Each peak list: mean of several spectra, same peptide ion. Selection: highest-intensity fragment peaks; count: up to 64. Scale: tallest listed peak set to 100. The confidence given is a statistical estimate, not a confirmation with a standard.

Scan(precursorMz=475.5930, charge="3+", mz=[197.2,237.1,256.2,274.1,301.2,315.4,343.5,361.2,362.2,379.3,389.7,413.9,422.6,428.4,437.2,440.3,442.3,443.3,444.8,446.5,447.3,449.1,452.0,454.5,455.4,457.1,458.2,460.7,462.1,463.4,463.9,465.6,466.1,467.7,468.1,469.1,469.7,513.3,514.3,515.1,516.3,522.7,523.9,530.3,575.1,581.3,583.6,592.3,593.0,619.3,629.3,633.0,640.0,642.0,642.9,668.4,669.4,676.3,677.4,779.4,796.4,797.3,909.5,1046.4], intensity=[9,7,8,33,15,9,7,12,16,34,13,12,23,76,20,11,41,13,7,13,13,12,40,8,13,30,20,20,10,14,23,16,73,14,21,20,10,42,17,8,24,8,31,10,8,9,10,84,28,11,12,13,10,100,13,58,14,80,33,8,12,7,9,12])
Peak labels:
- 315.4: b6++
- 361.2: b4-H2O
- 379.3: b4 or b7++
- 413.9: b8-H2O++
- 428.4: y11+++
- 452.0: y12+++
- 455.4: y8++
- 468.1: y4
- 469.7: parent-H2O+++
- 516.3: b5
- 522.7: b10++
- 523.9: y9++
- 581.3: y5
- 592.3: y10++
- 629.3: b6
- 640.0: b12++
- 642.0: y11++
- 668.4: y6
- 669.4: y6 M+1
- 796.4: y7
- 797.3: y7 M+1
- 909.5: y8
- 1046.4: y9
Suggested sequence: AAVHHIQSLSFSK
Posterior probability: 99%
Other candidates: none in contention
Chemical formula: C64H101N19O18
Intensity explained: 44%
Bond coverage: 11 of 12
From protein: Transcriptional protein swt1 (swt1, Q9P7J1)
Organism: Schizosaccharomyces pombe

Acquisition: Species: Schizosaccharomyces pombe. Fragmentation method: CID. Fragment tolerance: 0.5 m/z.